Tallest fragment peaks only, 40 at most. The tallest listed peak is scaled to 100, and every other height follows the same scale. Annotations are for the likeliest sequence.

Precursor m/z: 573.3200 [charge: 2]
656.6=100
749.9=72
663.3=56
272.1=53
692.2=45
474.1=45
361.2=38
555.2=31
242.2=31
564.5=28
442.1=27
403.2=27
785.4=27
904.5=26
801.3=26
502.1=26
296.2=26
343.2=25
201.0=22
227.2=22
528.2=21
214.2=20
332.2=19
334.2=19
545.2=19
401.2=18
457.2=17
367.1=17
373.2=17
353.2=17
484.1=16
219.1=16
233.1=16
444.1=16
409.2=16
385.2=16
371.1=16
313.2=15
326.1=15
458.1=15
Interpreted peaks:
214.2: a2
242.2: b2
296.2: b3-NH3
313.2: b3
332.2: y5^2+
367.1: b4-NH3
564.5: prec-H2O^2+
663.3: y5
904.5: y8
Proposed sequence: QLAAVPDLYR 85%; else another sequence or form 15%
PTMs: none
Chemical formula: C52H84N14O15
Precursor mass error: +1.2 ppm
Cleavages seen: 3 of 9
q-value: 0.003
Protein: Oxygen-independent coproporphyrinogen-III oxidase-like protein HemZ (hemZ, Q796V8)
Residues: 157-166
Species: Bacillus subtilis
Observed mass: 1144.625 Da
Stretches of unproven order: Q1-L2, A4-V5, P6-R10

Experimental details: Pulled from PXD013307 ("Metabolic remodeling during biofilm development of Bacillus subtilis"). organism=Bacillus subtilis subsp. subtilis NCIB 3610 = ATCC 6051 = DSM 10. Sample details: strain: NCIB 3610; material: pellicle biofilm cells; time: 32 h. The peptides come from proteins digested with trypsin. Fragmented using HCD. Fragment tolerance: 0.5 m/z.